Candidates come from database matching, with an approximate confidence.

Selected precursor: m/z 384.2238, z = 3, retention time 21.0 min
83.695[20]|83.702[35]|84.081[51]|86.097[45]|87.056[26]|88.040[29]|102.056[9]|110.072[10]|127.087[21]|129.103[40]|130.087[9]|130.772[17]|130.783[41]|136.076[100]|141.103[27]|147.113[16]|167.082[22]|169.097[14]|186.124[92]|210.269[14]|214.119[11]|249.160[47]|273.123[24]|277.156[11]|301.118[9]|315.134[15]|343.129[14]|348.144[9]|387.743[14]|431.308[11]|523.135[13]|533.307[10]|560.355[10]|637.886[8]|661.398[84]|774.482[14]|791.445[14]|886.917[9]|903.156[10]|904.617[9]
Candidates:
1. NVYLTERKK, 99%
Mods: none; Elemental formula: C51H87N15O15; Bond coverage: 6 of 8; Protein: Histone-lysine N-methyltransferase SETD2 (SETD2, Q9BYW2); Neutral mass: 1149.650 Da; Order not fixed by the main ion series: N1-V2, R7-K8
Explained peaks:
84.08	imm K-NH3
86.10	imm L/I
87.06	a1
102.06	imm E
129.10	y1-H2O
130.09	y1-NH3
136.08	imm Y
147.11	y1
186.12	a2
214.12	b2
249.16	internal-YL-CO
277.16	internal-YL
387.74	y6++
431.31	y3
560.36	y4
661.40	y5
774.48	y6

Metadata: The biological source of the sample is Homo sapiens. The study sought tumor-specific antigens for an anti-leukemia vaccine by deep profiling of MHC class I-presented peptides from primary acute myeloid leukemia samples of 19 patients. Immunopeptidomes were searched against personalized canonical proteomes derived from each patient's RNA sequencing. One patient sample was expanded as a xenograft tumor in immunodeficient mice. The sample: material: leukemic blasts; clinical group: acute myeloid leukemia; extract: MHC class I peptides. Digestion: none; peptides measured without protease treatment. The mass spectrometer used for acquisition was Q Exactive HF.